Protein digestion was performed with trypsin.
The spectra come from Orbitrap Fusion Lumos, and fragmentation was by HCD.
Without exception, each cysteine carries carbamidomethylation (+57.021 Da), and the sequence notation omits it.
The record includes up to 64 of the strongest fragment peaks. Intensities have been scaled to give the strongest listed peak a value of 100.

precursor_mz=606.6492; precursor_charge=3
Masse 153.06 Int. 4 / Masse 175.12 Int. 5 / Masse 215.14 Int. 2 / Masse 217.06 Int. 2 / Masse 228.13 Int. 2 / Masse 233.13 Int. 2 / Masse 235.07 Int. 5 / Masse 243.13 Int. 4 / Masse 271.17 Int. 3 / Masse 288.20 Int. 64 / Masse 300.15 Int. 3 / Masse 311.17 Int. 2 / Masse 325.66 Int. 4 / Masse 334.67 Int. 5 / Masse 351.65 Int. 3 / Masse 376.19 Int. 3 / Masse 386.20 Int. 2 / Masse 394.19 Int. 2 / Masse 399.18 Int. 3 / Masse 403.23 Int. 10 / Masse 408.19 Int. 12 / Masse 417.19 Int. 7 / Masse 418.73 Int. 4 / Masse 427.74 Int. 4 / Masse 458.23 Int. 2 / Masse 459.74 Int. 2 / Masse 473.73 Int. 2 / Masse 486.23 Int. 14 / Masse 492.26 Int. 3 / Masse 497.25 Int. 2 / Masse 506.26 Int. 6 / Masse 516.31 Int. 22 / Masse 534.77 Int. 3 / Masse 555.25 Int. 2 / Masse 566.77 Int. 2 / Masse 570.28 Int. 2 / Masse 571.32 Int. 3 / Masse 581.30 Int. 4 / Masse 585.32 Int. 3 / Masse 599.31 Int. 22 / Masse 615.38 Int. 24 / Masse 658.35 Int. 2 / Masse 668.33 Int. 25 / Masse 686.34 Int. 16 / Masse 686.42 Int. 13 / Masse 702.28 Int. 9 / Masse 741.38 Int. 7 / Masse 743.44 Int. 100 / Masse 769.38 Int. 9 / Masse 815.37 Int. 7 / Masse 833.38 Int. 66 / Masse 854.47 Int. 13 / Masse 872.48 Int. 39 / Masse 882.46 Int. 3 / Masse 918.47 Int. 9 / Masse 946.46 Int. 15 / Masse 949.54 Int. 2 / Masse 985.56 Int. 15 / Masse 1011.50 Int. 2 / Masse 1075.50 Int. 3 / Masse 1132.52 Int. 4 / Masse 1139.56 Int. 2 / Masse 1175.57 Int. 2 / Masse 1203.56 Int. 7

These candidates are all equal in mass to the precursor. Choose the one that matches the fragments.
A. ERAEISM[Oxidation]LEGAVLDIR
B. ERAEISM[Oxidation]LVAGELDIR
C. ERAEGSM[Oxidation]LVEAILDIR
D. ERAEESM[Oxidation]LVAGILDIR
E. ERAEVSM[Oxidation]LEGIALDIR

A fits best. The counts of b and y ions that match are 20 for A, 13 for B, 5 for C, 8 for D and 5 for E.

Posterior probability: 99%
Identified fragments:
175.12	y_1
288.20	y_2
403.23	y_3
516.31	y_4
615.38	y_5
686.42	y_6
743.44	y_7
872.48	y_8
985.56	y_9
486.23	b_4
599.31	b_5
686.34	b_6
833.38	b_7
417.19	b_7^2+
946.46	b_8
473.73	b_8^2+
1075.50	b_9
1132.52	b_10
566.77	b_10^2+
1203.56	b_11
271.17	y_2-17
386.20	y_3-17
854.47	y_8-18
427.74	y_8-18^2+
658.35	y_12-17^2+
581.30	b_5-18
668.33	b_6-18
334.67	b_6-18^2+
769.38	b_7-64
815.37	b_7-18
408.19	b_7-18^2+
882.46	b_8-64
1011.50	b_9-64
1139.56	b_11-64
458.23	a_4
571.32	a_5
918.47	a_8
1175.57	a_11
585.32	parent-64^3+
215.14	internal EI-28
217.06	internal SM[Oxidation]-18
228.13	internal GAV
235.07	internal SM[Oxidation]
243.13	internal EI
300.15	internal LEG